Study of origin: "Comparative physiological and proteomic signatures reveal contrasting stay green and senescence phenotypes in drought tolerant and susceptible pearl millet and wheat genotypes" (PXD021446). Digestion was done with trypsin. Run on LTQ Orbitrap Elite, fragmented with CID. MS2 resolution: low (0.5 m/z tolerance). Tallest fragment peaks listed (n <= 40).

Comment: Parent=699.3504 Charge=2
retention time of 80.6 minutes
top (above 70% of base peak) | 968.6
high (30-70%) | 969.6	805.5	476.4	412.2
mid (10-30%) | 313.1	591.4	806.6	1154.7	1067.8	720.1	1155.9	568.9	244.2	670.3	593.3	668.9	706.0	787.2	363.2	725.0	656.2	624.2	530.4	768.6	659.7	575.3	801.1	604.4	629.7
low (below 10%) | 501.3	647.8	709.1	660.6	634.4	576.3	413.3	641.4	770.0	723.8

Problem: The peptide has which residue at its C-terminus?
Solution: That is arginine (R).

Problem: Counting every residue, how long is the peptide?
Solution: Length: 12 residues.

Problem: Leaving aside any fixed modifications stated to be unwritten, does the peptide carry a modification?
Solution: None.

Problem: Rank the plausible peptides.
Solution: DQSVYLTDLSTR - 0.99

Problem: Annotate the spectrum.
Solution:
ion	m/z
y3	363.2
y4	476.4
y5	591.4
y7	805.5
y8	968.6
y9	1067.8
y10	1154.7
b2	244.2
b5	593.3
b4-18	412.2
b5-18	575.3
y7 isotope	806.6
y8 isotope	969.6
y10 isotope	1155.9